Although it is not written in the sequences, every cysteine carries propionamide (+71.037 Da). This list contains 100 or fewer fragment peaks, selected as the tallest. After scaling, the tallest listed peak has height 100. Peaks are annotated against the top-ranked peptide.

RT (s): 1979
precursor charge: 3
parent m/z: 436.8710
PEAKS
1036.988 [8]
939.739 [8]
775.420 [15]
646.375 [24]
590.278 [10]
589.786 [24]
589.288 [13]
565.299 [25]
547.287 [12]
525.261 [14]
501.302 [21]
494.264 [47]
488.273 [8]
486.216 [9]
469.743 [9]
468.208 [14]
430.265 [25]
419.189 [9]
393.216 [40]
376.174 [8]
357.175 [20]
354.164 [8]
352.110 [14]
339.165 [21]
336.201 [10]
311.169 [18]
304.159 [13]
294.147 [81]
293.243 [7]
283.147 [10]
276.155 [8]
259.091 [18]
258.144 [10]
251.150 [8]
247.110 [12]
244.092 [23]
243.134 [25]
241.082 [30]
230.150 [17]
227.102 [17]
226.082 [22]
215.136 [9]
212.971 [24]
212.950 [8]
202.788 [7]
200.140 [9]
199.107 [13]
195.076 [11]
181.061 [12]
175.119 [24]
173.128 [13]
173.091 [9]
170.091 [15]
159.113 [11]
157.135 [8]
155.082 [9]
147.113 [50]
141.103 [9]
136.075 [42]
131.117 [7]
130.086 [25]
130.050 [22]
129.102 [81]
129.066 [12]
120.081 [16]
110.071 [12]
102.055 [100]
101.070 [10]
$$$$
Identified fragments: y1+ (147.113) | y2+ (294.147) | y3+ (393.216) | y4+ (494.264) | y5+ (565.299) | y10++ (590.278) | b2+ (244.092) | b3+ (357.175) | b4+ (486.216) | y1-H2O+ (129.102) | y1-NH3+ (130.086) | y2-CH4SO+ (230.150) | y4-CH4SO+ (430.265) | y5-CH4SO+ (501.302) | y5-H2O+ (547.287) | b2-H2O+ (226.082) | b3-H2O+ (339.165) | b4-H2O+ (468.208) | a1+ (102.055)
Shortlist:
- ENLEEEATVM[Oxidation]K, confident, 99%
Calculated mass: 1307.5915 Da
Precursor error: -0.2 ppm
Matched intensity: 49%
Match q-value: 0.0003
Order not shown by the fragments: none

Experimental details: The specimen is from Bos taurus. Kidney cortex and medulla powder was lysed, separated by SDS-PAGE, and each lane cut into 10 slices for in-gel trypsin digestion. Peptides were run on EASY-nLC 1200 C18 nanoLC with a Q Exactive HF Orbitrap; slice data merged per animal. Sample conditions: strain: German Holstein; material: kidney cortex and medulla; medium: total mixed ration, 15% crude protein. enzyme=trypsin. The mass spectrometer was Q Exactive HF.